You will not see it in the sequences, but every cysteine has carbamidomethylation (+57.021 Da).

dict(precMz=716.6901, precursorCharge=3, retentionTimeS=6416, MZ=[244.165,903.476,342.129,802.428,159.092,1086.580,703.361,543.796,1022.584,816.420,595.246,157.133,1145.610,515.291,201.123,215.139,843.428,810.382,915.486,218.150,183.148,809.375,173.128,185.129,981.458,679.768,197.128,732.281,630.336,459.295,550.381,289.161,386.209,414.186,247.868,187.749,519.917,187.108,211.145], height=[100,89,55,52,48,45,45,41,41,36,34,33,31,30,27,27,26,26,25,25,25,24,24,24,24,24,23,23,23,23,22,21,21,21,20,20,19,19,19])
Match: WNTDNTLGTEITVEDQIAK (90%)
Modified residues: none
Formula: C92H146N24O35
Mass error: +4.8 ppm
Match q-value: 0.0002
Protein match: Non-selective voltage-gated ion channel VDAC2 (VDAC2, A0A671X7H7)
Protein positions: 81-99
Protein's organism: Sparus aurata
Precursor neutral mass: 2147.048 Da
Order not shown by the fragments: W1-D4, N5-T6, L7-T9, E10-I11, E14-D15, Q16-I17, A18-K19
Marked peaks: y2+ (218.150) | y4+ (459.295) | y6+ (703.361) | y7+ (802.428) | y8+ (903.476) | y10+ (1145.610) | y15++ (816.420) | b6+ (732.281) | y2-NH3+ (201.123) | imm. W (159.092)

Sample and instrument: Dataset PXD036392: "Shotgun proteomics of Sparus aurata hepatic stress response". Sample from Sparus aurata. Recorded for this sample: material: liver; trial: overcrowding; time: 54 days. Enzyme: trypsin. Spectrometer: Q Exactive.